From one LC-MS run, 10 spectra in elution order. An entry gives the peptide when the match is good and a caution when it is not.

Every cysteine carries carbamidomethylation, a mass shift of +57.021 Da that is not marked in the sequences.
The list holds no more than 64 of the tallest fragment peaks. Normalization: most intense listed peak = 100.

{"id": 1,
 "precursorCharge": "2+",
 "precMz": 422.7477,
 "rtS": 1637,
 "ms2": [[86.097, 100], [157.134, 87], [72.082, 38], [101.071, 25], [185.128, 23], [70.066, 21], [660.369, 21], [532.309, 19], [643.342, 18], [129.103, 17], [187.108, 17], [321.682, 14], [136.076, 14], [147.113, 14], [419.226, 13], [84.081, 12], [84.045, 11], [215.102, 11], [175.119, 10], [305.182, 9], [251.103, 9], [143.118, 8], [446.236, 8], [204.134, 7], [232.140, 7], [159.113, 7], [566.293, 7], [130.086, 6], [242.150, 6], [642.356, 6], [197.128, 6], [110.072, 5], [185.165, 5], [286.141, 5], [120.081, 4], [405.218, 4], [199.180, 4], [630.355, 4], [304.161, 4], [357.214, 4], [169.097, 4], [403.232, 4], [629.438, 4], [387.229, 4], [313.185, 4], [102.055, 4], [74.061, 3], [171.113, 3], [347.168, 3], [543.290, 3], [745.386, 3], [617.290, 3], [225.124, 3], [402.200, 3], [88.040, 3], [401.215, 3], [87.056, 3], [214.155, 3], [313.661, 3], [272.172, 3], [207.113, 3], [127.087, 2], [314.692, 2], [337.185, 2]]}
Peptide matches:
1. ALQINTGK [50%]
2. AIQINTGK [50%]
Peaks accounted for under the best match:
74.061	Imm-T
84.045	Imm-Q-NH3
84.081	Imm-K-NH3
86.097	Imm-L/I
87.056	Imm-N
101.071	Imm-Q
129.103	y1-H2O
130.086	y1-NH3
147.113	y1
157.134	a2
185.128	b2
187.108	y2-NH3
204.134	y2
214.155	int LQ-CO
242.150	int LQ
305.182	y3
313.185	b3
321.682	y6-H2O^2
387.229	y7^2
401.215	y4-H2O
402.200	y4-NH3
419.226	y4
532.309	y5
642.356	y6-H2O
643.342	y6-NH3
660.369	y6

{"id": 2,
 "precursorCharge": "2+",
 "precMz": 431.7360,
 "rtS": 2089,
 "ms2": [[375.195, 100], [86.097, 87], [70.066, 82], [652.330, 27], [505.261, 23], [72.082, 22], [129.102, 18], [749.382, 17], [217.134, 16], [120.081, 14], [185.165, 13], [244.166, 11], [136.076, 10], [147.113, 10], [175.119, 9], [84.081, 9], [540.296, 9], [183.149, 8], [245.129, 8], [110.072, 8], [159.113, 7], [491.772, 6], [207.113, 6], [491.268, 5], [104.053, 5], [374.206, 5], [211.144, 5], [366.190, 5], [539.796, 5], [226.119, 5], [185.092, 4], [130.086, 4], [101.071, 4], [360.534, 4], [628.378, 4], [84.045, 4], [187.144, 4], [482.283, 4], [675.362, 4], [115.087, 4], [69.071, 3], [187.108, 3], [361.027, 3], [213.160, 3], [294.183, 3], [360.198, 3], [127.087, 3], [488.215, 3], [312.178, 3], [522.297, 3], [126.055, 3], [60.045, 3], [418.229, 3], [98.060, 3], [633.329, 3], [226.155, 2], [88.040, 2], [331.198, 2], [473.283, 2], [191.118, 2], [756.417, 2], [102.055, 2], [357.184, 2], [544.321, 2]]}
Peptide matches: no reliable match

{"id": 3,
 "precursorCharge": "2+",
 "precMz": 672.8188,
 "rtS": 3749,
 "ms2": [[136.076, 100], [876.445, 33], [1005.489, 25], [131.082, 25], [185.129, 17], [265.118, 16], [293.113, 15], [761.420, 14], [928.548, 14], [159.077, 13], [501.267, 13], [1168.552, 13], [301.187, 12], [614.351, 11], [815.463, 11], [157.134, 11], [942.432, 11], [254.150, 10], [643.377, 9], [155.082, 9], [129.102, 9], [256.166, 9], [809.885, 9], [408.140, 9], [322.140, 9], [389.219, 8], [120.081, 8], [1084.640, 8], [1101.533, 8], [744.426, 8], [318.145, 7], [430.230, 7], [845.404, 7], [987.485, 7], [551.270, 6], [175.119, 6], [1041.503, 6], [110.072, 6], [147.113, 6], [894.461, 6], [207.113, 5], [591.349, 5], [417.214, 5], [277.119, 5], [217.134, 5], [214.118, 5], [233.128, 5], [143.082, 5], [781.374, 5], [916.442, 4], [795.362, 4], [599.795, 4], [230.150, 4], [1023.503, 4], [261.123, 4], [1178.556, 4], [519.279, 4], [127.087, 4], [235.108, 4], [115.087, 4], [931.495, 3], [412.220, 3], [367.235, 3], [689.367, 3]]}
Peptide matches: none found

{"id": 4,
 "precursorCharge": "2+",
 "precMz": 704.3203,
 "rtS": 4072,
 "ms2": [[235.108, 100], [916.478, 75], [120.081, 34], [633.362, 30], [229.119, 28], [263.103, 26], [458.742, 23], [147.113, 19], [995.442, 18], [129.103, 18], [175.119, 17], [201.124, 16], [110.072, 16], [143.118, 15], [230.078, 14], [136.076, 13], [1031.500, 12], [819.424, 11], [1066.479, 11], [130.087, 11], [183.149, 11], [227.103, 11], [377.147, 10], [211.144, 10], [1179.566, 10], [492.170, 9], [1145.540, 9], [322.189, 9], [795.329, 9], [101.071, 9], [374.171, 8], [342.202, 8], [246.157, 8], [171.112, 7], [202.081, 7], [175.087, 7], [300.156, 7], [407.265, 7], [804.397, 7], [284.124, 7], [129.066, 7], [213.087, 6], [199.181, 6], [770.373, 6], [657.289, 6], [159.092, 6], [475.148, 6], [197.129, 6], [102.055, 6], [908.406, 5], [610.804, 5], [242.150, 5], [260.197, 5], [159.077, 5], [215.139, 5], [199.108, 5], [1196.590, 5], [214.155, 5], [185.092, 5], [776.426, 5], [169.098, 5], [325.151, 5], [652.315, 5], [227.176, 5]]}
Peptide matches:
1. DFNDPDAPEFIK [90%]
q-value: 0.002; Protein: Ribosomal RNA large subunit methyltransferase E (rlmE, A0ABX6EI63); Order not fixed by the main ion series: D1-F2, D6-A7, P8-E9
Peaks accounted for:
102.055	Imm-E
120.081	Imm-F
129.103	y1-H2O
130.087	y1-NH3
147.113	y1
169.098	int AP
185.092	int DP-CO
199.108	int PE-CO
202.081	int ND-CO
213.087	int DP
227.103	int PE
230.078	int ND
235.108	a2
260.197	y2
263.103	b2
284.124	int PDA
374.171	int PEF
377.147	b3
407.265	y3
458.742	y8^2
475.148	b4-NH3
492.170	b4
633.362	y5
657.289	int PDAPEF
819.424	y7
916.478	y8
1031.500	y9
1145.540	y10
Likely also present: VELASLNEDDFR [z=2] - y1 175.119, b2 229.119, y2 322.189, b3 342.202, y6 795.329, y7 908.406, y8 995.442, y9 1066.479, y10 1179.566

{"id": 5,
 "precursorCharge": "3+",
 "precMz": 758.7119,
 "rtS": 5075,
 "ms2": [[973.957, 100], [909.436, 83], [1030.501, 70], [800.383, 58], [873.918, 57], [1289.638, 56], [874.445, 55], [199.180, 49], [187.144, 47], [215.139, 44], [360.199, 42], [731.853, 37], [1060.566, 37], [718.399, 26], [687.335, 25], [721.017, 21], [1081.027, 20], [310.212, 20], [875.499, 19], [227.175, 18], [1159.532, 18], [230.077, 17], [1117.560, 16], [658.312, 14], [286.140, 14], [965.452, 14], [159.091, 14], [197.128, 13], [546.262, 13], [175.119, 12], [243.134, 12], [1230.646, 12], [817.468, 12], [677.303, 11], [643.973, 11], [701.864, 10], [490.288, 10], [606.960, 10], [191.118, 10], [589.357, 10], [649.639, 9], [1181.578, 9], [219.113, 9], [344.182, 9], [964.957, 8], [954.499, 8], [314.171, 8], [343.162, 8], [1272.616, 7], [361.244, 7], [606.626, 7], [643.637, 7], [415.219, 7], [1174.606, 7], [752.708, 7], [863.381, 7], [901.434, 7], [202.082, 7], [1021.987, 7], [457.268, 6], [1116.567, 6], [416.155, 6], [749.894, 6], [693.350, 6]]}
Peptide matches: no confident match

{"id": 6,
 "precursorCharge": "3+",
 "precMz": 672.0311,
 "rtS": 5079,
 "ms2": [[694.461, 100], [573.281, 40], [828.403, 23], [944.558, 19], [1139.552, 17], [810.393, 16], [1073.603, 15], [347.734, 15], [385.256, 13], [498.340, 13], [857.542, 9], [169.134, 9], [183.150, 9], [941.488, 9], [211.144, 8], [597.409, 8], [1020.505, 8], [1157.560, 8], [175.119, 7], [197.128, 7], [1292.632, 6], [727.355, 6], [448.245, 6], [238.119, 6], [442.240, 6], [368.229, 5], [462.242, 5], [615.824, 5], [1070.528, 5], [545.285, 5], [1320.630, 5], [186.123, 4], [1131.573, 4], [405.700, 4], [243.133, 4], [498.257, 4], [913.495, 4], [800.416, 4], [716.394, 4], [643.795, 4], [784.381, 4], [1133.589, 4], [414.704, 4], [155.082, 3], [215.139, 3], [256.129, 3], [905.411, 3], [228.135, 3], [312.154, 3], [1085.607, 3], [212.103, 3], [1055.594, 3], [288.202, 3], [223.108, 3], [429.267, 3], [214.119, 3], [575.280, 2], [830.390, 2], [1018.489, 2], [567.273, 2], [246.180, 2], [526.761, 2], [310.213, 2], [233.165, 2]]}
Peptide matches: unidentified

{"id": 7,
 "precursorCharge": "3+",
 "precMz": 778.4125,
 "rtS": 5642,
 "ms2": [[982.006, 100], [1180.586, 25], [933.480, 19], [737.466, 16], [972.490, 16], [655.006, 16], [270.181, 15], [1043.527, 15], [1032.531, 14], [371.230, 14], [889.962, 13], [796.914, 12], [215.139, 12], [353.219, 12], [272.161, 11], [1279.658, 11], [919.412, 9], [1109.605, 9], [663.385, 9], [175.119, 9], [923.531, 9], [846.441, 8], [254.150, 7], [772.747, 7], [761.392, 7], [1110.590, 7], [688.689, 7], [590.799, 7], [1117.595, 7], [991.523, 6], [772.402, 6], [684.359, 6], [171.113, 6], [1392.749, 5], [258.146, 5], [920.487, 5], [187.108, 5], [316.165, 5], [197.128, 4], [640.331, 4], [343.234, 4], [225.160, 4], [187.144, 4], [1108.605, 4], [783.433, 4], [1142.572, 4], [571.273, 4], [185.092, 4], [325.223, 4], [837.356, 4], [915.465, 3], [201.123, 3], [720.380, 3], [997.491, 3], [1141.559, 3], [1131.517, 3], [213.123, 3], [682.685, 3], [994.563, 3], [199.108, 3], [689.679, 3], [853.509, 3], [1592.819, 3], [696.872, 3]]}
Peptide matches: no peptide assigned

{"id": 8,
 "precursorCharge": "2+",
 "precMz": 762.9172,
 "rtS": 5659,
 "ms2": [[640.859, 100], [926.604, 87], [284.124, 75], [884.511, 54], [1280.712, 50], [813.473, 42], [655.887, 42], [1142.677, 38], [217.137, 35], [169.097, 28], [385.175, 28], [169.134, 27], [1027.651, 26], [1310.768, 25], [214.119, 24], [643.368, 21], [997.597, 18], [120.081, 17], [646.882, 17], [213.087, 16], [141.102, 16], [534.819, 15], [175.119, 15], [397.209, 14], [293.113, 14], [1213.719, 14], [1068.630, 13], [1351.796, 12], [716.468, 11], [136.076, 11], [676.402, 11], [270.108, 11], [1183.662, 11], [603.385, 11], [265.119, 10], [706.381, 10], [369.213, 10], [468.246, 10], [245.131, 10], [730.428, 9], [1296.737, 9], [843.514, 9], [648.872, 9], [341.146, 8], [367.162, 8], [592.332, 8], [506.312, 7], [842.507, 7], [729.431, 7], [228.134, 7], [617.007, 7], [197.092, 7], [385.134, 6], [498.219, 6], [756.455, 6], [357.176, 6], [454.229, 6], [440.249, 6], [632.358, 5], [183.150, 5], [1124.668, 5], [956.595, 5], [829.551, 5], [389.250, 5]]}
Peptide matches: not identified

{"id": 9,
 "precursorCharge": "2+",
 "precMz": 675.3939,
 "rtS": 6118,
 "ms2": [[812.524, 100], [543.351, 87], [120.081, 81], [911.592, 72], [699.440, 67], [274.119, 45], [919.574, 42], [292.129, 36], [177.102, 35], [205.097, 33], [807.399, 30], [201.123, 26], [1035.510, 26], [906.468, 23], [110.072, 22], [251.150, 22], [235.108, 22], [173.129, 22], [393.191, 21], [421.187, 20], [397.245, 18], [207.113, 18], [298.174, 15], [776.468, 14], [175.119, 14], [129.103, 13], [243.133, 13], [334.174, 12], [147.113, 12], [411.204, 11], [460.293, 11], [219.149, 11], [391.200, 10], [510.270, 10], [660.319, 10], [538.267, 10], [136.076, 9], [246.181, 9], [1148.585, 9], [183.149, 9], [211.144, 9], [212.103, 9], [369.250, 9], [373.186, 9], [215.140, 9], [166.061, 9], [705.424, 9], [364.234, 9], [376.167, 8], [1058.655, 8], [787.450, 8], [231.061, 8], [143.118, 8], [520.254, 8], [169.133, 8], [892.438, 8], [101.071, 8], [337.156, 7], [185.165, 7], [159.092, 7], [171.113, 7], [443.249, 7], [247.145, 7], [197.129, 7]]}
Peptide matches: none found

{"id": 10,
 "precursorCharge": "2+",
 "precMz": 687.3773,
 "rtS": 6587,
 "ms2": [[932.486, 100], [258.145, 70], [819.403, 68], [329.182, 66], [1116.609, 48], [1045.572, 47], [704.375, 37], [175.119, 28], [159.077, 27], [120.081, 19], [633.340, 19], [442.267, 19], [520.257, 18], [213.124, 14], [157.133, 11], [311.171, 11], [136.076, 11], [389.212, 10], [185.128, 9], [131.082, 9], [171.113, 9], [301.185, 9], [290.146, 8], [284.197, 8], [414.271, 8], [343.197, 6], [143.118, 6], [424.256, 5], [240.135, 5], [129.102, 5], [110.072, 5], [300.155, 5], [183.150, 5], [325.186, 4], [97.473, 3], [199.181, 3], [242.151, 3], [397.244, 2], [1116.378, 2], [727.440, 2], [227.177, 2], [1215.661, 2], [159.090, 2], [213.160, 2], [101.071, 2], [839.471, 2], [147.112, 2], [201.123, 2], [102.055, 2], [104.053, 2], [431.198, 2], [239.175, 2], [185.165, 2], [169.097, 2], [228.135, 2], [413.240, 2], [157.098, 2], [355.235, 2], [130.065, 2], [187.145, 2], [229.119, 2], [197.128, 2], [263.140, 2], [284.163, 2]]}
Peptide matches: not identified

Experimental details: Sample from Methylocystis hydrogenophila. The study tests whether the type IIa methanotroph Methylocystis sp. strain SC2 can use hydrogen together with methane to raise biomass and protein yield. Cultures were grown at different CH4/O2 ratios with or without added H2, and their proteomes were compared by label-free proteomics. The sample: strain: SC2; material: cells. The peptides come from proteins digested with trypsin. For these measurements the instrument was Q Exactive.